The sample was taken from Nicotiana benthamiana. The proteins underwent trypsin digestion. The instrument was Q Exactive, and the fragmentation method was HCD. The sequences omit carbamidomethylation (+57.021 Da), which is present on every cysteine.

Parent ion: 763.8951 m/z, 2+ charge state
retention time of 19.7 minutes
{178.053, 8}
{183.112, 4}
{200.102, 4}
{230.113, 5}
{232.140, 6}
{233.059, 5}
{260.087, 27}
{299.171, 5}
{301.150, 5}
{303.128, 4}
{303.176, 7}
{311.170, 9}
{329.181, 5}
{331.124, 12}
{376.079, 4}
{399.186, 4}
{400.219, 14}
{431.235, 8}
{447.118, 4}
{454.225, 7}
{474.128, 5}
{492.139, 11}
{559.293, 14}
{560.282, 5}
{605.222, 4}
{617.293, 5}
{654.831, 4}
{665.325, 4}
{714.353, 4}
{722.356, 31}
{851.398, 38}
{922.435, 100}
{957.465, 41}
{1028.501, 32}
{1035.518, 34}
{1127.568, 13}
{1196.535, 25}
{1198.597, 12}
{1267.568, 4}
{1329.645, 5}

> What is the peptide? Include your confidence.
#1 VTQAVAPTAAYYSGK: near certain

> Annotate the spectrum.
y9 957.47 | y10 1028.50 | b4 400.22 | y11 1127.57 | y12 1198.60 | b3-H2O 311.17 | y4 454.23 | y5 617.29 | internal-TQA 301.15 | b3 329.18 | internal-QAV 299.17 | y14^2+ 714.35 | y13-H2O^2+ 654.83 | b2-H2O 183.11

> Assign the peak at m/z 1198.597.
The peak at m/z 1198.597 is y12: the last 12 residues (AVAPTAAYYSGK), charge 1+.

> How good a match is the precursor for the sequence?
The error is -1.3 ppm, given a calculated m/z of 763.8961.